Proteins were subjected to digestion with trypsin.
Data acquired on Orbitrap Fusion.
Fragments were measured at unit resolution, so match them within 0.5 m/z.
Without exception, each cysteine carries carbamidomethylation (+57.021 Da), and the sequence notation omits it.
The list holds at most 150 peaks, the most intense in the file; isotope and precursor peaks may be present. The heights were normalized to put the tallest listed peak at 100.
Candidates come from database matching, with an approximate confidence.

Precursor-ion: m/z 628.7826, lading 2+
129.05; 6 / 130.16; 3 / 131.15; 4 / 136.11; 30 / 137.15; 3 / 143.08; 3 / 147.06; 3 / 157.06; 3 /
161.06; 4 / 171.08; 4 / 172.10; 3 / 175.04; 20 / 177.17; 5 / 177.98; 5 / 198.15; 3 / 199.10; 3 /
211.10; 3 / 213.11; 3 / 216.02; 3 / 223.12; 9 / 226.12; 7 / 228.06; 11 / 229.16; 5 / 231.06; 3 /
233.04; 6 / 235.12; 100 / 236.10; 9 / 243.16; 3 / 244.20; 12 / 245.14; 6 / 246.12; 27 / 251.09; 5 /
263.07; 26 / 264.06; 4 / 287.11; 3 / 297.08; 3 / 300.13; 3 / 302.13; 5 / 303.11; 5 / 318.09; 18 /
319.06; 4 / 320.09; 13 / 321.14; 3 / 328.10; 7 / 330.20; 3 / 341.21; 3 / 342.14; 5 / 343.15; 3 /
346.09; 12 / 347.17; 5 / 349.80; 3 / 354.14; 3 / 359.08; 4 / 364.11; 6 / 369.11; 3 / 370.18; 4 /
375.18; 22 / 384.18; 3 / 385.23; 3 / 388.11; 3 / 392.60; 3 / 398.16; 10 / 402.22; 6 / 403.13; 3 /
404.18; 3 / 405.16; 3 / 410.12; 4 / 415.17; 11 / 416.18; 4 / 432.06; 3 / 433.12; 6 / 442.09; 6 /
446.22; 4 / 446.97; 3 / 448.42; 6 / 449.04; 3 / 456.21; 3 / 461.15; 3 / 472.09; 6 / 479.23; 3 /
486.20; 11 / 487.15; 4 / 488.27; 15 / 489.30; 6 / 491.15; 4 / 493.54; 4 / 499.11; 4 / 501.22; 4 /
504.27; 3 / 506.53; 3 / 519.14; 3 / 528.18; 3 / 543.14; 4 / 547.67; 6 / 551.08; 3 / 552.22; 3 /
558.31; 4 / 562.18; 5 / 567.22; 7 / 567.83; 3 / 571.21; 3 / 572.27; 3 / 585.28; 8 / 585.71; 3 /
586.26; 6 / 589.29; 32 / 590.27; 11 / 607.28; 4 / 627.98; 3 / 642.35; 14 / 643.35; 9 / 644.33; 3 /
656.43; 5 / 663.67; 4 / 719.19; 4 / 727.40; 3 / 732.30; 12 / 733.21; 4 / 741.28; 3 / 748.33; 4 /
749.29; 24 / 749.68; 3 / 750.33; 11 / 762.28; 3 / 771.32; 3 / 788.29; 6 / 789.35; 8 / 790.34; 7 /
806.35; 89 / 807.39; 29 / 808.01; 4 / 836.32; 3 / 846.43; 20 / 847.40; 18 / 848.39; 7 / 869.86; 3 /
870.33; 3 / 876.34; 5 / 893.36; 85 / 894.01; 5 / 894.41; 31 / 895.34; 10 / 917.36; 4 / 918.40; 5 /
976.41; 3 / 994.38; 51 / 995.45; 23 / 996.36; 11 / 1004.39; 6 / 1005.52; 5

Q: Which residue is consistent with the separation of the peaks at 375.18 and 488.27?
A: Peak-to-peak difference 113.09; matches leucine or isoleucine (L/I), residue mass 113.08.

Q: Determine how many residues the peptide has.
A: Residue count: 11.

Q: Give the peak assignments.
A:
| m/z | ion |
|---|---|
| 175.04 | y1+ |
| 246.12 | y2+ |
| 375.18 | y3+ |
| 488.27 | y4+ |
| 589.29 | y5+ |
| 749.29 | y6+ |
| 806.35 | y7+ |
| 893.36 | y8+ |
| 994.38 | y9+ |
| 263.07 | b2+ |
| 364.11 | b3+ |
| 228.06 | y2-H2O+ |
| 572.27 | y5-NH3+ |
| 732.30 | y6-NH3+ |
| 788.29 | y7-H2O+ |
| 789.35 | y7-NH3+ |
| 976.41 | y9-H2O+ |
| 346.09 | b3-H2O+ |
| 433.12 | b4-H2O+ |
| 235.12 | a2+ |
| 489.30 | y4+ 13C |
| 590.27 | y5+ 13C |
| 733.21 | y6-NH3+ 13C |
| 807.39 | y7+ 13C |
| 995.45 | y9+ 13C |

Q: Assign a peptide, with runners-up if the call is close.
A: DFTSGCTIEAR
Reliability: secure, 99%